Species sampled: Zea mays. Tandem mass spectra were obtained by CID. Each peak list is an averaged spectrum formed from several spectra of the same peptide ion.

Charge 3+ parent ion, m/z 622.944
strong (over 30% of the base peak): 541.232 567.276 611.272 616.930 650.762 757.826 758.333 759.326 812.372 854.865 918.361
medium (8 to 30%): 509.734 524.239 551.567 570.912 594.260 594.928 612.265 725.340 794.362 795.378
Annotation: y4 524.239, y5 611.272, y6 758.333, y7 918.361, y11²⁺ 650.762, y13²⁺ 757.826, y15²⁺ 854.865, b6 567.276, b8 725.340, b9 812.372, b9-H2O 794.362, prec-H2O³⁺ 616.930, y6 M+1 759.326, b9-H2O M+1 795.378
Putative peptide: SAGHTIGTSHC(+57.02)FSFSDR
Probability correct: 0.99
Elemental formula: C78H115N25O27S; Monoisotopic mass: 1865.8115 Da; Intensity explained: 80%; Bond coverage: 9 of 16; Residues whose order the peaks leave open: S1-A2, G3-H4, T5-I6, G7-T8, F14-R17